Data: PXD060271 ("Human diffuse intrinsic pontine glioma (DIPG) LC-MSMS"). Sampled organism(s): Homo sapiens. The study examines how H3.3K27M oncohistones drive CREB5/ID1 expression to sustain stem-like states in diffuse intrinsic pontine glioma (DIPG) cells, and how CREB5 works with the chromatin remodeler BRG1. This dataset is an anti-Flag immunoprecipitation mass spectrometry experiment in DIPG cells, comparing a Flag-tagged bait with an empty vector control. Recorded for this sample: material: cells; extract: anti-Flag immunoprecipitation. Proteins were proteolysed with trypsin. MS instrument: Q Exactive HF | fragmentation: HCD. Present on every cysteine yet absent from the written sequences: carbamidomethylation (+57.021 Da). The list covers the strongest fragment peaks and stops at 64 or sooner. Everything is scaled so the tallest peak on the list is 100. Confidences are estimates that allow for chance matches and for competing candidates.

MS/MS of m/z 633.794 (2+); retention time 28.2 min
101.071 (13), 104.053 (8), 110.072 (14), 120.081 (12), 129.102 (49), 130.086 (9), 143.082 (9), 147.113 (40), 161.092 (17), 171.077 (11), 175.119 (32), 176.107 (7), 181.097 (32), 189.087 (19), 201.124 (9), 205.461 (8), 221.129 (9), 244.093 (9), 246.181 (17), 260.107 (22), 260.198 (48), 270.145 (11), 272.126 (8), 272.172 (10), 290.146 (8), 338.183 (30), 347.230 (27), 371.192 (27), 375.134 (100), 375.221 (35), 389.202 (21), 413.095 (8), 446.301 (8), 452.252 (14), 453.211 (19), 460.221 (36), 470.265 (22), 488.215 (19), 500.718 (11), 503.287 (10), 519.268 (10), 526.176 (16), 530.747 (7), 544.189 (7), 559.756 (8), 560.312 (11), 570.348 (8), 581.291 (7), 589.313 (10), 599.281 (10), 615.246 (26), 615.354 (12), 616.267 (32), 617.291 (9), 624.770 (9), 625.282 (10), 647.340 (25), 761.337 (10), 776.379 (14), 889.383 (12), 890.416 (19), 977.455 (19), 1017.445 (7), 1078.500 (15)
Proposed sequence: TSTSNESGDQLK (confident, 98%)
PTMs: none; Intensity explained: 31%; Backbone bonds with an ion: 9 of 11; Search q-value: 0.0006; Source protein: Synphilin-1 (SNCAIP, Q9Y6H5); Position in protein: 847-858; Measured neutral mass: 1265.573 Da; Residues whose order the peaks leave open: T1-S2, D9-Q10
Fragment annotation: 129.102 (y1-H2O); 260.198 (y2); 147.113 (y1); 647.340 (y6); 890.416 (y8); 977.455 (y9); 189.087 (b2); 161.092 (a2); 1078.500 (y10); 776.379 (y7); 101.071 (imm(Q)); 560.312 (y5); 171.077 (b2-H2O); 503.287 (y4); 625.282 (precursor-NH3^2); 130.086 (y1-NH3); 272.126 (b3-H2O); 530.747 (y10-H2O^2)